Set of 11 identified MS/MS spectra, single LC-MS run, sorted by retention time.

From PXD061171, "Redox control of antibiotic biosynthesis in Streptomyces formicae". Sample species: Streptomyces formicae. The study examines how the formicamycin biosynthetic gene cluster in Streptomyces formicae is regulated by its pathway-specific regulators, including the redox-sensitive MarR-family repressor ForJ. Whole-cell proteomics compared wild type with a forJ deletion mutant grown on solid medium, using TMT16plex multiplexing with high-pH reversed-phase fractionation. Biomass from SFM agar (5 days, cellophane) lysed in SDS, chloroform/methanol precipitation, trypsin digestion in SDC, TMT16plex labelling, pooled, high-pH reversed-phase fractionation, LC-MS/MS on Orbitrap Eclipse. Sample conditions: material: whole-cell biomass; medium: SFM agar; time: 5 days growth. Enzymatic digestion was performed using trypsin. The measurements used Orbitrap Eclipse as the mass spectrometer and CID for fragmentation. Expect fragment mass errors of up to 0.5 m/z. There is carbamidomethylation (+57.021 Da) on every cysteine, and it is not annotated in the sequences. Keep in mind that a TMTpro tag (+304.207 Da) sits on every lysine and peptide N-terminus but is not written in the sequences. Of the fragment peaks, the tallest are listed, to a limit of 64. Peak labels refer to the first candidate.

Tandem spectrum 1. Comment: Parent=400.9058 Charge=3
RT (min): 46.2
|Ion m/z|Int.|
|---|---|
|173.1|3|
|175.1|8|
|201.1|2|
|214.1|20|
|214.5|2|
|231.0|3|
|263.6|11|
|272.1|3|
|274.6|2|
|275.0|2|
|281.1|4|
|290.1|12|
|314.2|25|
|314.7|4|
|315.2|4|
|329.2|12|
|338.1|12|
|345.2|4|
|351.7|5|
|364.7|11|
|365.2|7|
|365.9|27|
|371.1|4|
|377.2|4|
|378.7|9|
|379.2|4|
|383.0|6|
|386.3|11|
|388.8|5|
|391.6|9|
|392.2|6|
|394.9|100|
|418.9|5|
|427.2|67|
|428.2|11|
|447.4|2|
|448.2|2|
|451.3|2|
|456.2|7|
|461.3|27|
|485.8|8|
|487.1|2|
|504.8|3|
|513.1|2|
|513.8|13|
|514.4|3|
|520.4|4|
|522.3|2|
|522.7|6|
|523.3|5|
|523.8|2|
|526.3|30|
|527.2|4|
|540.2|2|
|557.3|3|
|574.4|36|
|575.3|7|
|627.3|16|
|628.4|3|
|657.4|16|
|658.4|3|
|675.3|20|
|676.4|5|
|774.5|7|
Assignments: 175.1 y(1), 290.1 y(2), 427.2 y(3), 214.1 y(3)^2+, 526.3 y(4), 263.6 y(4)^2+, 627.3 y(5), 314.2 y(5)^2+, 461.3 b(2), 574.4 b(3), 675.3 b(4), 338.1 b(4)^2+, 774.5 b(5), 513.8 b(7)^2+, 272.1 y(2)-H2O, 657.4 b(4)-H2O, 329.2 b(4)-H2O^2+, 378.7 b(5)-H2O^2+, 394.9 prec-H2O^3+, 428.2 y(3) isotope, 527.2 y(4) isotope, 575.3 b(3) isotope, 628.4 y(5) isotope, 658.4 b(4)-H2O isotope, 676.4 b(4) isotope
Match: VGLTVHDR
How sure: 99%

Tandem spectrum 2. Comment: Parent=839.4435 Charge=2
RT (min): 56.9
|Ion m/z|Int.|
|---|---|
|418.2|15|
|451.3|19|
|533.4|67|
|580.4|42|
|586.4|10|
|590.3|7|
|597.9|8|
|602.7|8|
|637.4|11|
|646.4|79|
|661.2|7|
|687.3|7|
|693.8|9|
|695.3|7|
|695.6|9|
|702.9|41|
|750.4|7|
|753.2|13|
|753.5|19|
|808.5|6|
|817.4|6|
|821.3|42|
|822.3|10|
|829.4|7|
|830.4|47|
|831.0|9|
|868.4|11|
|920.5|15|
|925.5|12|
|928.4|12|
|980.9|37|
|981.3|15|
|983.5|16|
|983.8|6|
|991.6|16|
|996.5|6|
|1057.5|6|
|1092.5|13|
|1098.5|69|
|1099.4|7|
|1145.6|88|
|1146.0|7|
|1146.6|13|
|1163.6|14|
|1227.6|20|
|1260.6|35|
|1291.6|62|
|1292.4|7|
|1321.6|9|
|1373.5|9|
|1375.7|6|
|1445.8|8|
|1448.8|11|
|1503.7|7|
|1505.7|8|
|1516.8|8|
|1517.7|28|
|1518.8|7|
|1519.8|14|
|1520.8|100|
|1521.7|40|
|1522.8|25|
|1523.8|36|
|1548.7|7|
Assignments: 451.3 y(1), 580.4 y(2), 695.3 y(3), 925.5 y(5), 1145.6 y(7), 1260.6 y(8), 418.2 b(1), 533.4 b(2), 590.3 b(3), 753.5 b(4), 983.5 b(6), 1098.5 b(7), 1227.6 b(8), 830.4 prec-H2O^2+, 1099.4 b(7) isotope
Match: LDGYTEDEK
How sure: 99%

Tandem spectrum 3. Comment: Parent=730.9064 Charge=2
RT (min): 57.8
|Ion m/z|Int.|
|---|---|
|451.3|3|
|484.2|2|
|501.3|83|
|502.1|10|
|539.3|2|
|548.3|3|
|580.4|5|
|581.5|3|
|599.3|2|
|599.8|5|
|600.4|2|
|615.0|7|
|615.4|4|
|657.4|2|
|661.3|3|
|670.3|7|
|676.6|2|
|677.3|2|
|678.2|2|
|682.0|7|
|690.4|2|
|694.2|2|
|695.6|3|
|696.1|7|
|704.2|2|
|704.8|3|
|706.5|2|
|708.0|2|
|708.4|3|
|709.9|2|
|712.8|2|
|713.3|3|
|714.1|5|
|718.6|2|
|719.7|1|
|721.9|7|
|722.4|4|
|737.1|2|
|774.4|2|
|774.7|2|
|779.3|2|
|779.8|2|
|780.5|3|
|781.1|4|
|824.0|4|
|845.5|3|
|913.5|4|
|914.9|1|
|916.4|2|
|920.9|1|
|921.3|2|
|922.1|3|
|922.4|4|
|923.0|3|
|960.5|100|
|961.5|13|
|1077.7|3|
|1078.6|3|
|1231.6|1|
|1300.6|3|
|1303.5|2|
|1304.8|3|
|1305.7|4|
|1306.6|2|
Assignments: 501.3 y(5), 913.5 y(9), 548.3 b(2), 661.3 b(3), 845.5 b(5), 960.5 b(6), 670.3 y(7)-NH3, 721.9 prec-H2O^2+, 502.1 y(5) isotope, 961.5 b(6) isotope
Match: NELLADPSAAR
How sure: 95%

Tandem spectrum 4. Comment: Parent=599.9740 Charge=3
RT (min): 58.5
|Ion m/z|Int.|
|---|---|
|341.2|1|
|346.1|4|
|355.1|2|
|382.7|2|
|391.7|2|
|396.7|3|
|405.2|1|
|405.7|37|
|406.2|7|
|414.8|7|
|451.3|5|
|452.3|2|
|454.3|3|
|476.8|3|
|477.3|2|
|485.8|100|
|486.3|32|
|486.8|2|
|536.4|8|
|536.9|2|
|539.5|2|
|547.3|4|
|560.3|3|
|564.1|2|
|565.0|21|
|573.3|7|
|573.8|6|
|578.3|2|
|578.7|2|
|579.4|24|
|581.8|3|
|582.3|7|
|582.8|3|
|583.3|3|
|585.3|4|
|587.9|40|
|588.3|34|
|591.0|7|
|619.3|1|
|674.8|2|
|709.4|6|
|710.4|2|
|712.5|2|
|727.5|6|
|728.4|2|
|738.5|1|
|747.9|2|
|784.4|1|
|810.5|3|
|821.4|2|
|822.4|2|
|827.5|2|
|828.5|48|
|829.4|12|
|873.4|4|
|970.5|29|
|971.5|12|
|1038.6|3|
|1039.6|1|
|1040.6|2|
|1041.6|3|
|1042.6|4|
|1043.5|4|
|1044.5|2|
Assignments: 873.4 y(7), 970.5 y(8), 485.8 y(8)^2+, 536.4 y(9)^2+, 539.5 b(2), 727.5 b(4), 828.5 b(5), 709.4 b(4)-H2O, 810.5 b(5)-H2O, 710.4 b(4)-H2O isotope, 728.4 b(4) isotope, 829.4 b(5) isotope, 971.5 y(8) isotope
Match: YASTTPPNTWAER
How sure: 90%

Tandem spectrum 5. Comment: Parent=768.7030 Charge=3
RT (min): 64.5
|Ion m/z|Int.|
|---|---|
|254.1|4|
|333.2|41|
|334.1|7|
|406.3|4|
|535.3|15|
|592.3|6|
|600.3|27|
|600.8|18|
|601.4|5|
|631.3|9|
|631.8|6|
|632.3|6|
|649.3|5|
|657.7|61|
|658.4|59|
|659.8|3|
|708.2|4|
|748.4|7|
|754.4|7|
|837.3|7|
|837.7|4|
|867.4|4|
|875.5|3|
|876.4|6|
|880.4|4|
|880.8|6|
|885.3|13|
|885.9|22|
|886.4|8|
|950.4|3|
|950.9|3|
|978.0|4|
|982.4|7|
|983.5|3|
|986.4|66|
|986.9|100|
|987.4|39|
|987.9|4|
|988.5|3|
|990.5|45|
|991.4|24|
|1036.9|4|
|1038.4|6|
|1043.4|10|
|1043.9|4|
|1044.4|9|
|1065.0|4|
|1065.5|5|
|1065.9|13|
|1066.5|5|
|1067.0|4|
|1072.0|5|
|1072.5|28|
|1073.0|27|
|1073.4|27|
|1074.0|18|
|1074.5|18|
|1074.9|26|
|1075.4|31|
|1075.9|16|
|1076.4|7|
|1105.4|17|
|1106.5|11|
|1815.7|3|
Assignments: 333.2 y(3), 1043.4 y(10), 600.3 y(11)^2+, 657.7 y(12)^2+, 885.9 y(16)^2+, 950.4 y(17)^2+, 406.3 b(1), 535.3 b(2), 592.3 b(3), 875.5 b(5), 990.5 b(6), 1105.4 b(7), 631.3 b(8)^2+, 659.8 b(9)^2+, 708.2 b(10)^2+, 880.4 b(13)^2+, 986.9 b(15)^2+, 1065.9 b(17)^2+, 876.4 y(16)-H2O^2+, 991.4 b(6) isotope, 1106.5 b(7) isotope
Match: TEGPWDDRGPAWSPDGTR
How sure: 99%

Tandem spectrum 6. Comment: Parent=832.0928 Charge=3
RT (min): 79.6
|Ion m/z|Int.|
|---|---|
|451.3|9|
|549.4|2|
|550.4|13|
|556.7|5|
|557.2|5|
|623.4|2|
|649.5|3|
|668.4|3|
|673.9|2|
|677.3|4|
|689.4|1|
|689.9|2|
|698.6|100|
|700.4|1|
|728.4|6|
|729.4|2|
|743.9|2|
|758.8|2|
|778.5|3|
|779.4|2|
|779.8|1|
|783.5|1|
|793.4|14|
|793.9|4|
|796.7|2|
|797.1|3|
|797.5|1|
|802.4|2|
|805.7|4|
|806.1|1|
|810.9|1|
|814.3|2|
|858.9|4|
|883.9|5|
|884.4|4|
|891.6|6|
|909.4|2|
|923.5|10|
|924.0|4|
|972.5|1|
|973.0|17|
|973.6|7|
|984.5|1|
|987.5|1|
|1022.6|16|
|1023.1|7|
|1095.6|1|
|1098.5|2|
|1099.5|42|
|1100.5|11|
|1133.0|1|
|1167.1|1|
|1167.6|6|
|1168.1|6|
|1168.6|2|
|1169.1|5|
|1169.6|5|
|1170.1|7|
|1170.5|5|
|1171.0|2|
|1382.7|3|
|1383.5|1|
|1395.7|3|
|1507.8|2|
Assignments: 728.4 y(7), 556.7 y(10)^2+, 1395.7 y(13), 698.6 y(13)^2+, 677.3 b(3), 1099.5 b(7), 550.4 b(7)^2+, 1382.7 b(10), 883.9 b(13)^2+, 649.5 a(3), 793.4 a(5), 729.4 y(7) isotope, 1100.5 b(7) isotope, 1383.5 b(10) isotope
Match: GWESGYDPADRLDQAVLAAR
How sure: 90%

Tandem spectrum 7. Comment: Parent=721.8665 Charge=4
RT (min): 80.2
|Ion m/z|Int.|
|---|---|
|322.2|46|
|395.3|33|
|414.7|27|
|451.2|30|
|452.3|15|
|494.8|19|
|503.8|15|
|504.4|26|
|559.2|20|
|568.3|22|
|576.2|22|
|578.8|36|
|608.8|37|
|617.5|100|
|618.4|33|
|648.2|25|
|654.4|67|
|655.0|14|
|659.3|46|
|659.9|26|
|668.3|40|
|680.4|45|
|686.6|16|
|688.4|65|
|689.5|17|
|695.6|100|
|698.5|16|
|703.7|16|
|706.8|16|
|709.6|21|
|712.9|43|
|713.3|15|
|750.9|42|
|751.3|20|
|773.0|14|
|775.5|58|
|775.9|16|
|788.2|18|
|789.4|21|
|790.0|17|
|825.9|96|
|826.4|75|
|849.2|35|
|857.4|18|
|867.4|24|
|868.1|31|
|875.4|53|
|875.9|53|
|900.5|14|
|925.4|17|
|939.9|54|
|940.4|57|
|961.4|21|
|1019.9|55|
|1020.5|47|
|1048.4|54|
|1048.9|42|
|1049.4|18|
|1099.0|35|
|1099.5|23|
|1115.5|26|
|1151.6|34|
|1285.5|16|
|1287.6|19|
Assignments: 322.2 y(2), 713.3 y(5), 414.7 y(6)^2+, 925.4 y(7), 1151.6 y(9), 576.2 y(9)^2+, 775.5 y(12)^2+, 825.9 y(13)^2+, 875.9 y(14)^2+, 940.4 y(15)^2+, 1019.9 y(16)^2+, 680.4 y(16)^3+, 1048.4 y(17)^2+, 1099.0 y(18)^2+, 504.4 b(3), 617.5 b(4), 688.4 b(5), 668.3 b(11)^2+, 867.4 b(14)^2+, 789.4 b(6) or b(13)^2+, 618.4 b(4) isotope, 689.5 b(5) isotope
Match: AGALATGCEVTLERPEPDYLDFR
How sure: 99%

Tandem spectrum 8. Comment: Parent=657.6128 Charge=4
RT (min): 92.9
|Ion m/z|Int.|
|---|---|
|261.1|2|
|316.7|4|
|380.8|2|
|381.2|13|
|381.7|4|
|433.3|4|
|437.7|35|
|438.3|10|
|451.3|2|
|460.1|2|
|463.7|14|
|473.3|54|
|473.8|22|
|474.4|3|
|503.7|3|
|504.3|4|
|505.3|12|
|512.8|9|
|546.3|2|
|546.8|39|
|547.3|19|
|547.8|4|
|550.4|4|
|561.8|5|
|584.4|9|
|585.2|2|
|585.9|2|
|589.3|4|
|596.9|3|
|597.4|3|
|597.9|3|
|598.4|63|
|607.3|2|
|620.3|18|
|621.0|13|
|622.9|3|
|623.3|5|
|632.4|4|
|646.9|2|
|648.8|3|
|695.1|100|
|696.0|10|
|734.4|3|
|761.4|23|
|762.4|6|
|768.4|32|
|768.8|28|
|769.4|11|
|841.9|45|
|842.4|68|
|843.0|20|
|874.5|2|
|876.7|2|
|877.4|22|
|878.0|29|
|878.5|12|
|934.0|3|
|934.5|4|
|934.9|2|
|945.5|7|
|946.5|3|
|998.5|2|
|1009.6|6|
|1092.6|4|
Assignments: 451.3 y(1), 503.7 y(6)^2+, 596.9 y(7)^2+, 695.1 y(9)^2+, 463.7 y(9)^3+, 768.4 y(10)^2+, 512.8 y(10)^3+, 842.4 y(11)^2+, 878.0 y(12)^2+, 934.0 y(13)^2+, 504.3 b(2), 632.4 b(3), 761.4 b(4), 381.2 b(4)^2+, 874.5 b(5), 945.5 b(6), 473.3 b(6)^2+, 1092.6 b(7), 546.8 b(7)^2+, 620.3 b(8)^2+, 762.4 b(4) isotope, 946.5 b(6) isotope
Match: QAQELAFFPVWSYAHPK
How sure: 99%

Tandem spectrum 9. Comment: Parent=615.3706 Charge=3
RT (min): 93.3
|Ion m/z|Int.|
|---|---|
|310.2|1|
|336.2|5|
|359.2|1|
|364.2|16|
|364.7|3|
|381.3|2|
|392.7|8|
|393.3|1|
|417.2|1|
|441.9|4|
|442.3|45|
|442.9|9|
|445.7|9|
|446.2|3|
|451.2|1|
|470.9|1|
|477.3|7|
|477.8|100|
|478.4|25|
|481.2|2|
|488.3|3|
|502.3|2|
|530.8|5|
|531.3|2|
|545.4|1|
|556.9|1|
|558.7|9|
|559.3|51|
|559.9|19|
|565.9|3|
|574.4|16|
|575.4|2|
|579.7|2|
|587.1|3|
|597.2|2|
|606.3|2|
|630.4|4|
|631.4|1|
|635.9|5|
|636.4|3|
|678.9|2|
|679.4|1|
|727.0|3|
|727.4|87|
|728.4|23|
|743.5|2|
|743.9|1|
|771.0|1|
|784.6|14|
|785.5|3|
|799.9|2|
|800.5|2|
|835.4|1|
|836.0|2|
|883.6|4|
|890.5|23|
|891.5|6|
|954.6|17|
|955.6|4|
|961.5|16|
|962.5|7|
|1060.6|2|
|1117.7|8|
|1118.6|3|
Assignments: 488.3 y(4), 559.3 y(5), 630.4 y(6), 727.4 y(7), 364.2 y(7)^2+, 890.5 y(8), 445.7 y(8)^2+, 961.5 y(9), 1060.6 y(10), 530.8 y(10)^2+, 635.9 y(12)^2+, 574.4 b(3), 784.6 b(5), 883.6 b(6), 442.3 b(6)^2+, 954.6 b(7), 477.8 b(7)^2+, 1117.7 b(8), 799.9 b(13)^2+, 575.4 b(3) isotope, 631.4 y(6) isotope, 728.4 y(7) isotope, 785.5 b(5) isotope, 891.5 y(8) isotope, 955.6 b(7) isotope, 962.5 y(9) isotope, 1118.6 b(8) isotope
Match: LGVPLVAYPAAELAR
How sure: 99%

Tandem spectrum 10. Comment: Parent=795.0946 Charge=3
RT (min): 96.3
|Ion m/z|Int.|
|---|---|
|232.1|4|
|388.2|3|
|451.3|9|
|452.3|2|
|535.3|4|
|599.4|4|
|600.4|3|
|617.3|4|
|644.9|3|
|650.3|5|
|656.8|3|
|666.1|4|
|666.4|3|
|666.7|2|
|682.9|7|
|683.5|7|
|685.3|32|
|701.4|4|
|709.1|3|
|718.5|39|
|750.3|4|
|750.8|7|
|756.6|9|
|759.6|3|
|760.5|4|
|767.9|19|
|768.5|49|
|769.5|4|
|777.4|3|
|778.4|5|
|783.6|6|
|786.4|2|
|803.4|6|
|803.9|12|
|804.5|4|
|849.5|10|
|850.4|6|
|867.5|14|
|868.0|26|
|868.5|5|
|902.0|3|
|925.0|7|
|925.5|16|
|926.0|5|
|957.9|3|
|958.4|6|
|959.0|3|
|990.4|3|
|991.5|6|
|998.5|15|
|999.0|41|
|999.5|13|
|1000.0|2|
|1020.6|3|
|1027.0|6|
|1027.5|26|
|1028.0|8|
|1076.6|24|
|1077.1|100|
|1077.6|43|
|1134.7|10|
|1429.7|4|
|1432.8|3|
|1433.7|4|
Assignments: 232.1 y(2), 388.2 y(4), 535.3 y(5), 650.3 y(6), 778.4 y(7), 849.5 y(8), 644.9 y(12)^2+, 1432.8 y(14), 682.9 b(11)^2+, 767.9 b(13)^2+, 803.9 b(14)^2+, 868.0 b(15)^2+, 925.0 b(16)^2+, 999.0 b(17)^2+, 1027.5 b(18)^2+, 1077.1 b(19)^2+, 760.5 y(7)-H2O, 1020.6 b(8)-H2O, 1077.6 b(9)-H2O, 850.4 y(8) isotope, 1433.7 y(14) isotope
Match: AVGQGYASGLRGIAQDFGVNV
How sure: 99%

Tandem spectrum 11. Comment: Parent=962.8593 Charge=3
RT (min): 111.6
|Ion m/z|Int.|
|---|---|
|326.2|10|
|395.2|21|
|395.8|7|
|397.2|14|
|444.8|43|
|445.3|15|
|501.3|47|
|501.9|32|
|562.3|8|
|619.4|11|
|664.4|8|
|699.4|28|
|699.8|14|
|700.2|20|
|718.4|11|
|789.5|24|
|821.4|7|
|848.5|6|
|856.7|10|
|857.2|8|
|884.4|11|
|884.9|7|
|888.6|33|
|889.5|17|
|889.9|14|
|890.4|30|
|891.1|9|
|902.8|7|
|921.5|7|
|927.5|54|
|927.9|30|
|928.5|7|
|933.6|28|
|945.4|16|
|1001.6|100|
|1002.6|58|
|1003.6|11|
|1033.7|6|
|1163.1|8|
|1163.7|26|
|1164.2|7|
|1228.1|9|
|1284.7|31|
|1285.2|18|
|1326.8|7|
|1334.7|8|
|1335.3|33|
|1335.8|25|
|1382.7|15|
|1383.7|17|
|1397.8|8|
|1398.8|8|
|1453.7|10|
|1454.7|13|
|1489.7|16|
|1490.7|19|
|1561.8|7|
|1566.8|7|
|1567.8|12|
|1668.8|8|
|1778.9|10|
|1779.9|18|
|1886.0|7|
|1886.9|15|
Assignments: 1489.7 y(13), 1886.0 y(17), 619.4 b(4), 718.4 b(5), 395.2 b(6)^2+, 888.6 b(7), 444.8 b(7)^2+, 1001.6 b(8), 501.3 b(8)^2+, 1326.8 b(11), 1397.8 b(12), 699.4 b(12)^2+, 1163.1 b(20)^2+, 1228.1 b(21)^2+, 1284.7 b(22)^2+, 1334.7 b(23)^2+, 445.3 b(2)-H2O, 902.8 b(16)-H2O^2+, 789.5 b(6) or y(7), 889.5 b(7) isotope, 1002.6 b(8) isotope, 1398.8 b(12) isotope
Match: SAVGVAVLPLDAPVEVEFQVELTEA
How sure: 90%